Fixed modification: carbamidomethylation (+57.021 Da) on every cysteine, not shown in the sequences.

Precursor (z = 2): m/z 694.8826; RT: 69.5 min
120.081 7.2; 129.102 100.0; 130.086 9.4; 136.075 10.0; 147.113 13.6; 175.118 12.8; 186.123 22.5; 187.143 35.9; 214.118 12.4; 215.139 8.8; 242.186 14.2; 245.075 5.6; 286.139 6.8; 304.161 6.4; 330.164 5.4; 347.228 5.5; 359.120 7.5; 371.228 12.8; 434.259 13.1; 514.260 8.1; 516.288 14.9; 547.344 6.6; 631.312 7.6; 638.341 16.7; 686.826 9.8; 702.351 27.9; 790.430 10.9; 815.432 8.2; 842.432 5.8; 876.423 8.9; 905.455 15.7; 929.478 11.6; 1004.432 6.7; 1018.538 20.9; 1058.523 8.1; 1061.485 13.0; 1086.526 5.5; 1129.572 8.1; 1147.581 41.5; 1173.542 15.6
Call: LKELDNELSSIK (99%)
PTMs: none | Elemental formula: C60H105N15O22 | Theoretical neutral mass: 1387.7559 Da | Explained intensity: 52% | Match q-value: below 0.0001 | Protein match: Glucosidase 2 subunit beta (MEDL_37522, A0A8S3SXE6) | Protein positions: 391-402
Identified fragments: 147.113 -> y1, 347.228 -> y3, 434.259 -> y4, 547.344 -> y5, 790.430 -> y7, 905.455 -> y8, 1018.538 -> y9, 1147.581 -> y10, 638.341 -> y11++, 242.186 -> b2, 371.228 -> b3, 842.432 -> b7, 1129.572 -> b10, 129.102 -> y1-H2O, 130.086 -> y1-NH3, 359.120 -> internal-DNE
Another precursor seems to contribute: TLDENIADNGGLR (2+), giving 175.118 -> y1, 215.139 -> b2, 330.164 -> b3, 516.288 -> y5, 631.312 -> y6, 702.351 -> y7, 815.432 -> y8, 929.478 -> y9, 1058.523 -> y10, 1173.542 -> y11

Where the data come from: Sample source (organism): Mytilus edulis. Recorded for this sample: material: digestive gland mitochondria; extract: phosphoprotein enrichment; treatment: hypoxia-reoxygenation (10 min anoxia, 15 min reoxygenation). The protein sample was treated with trypsin for digestion. Recorded on Q Exactive.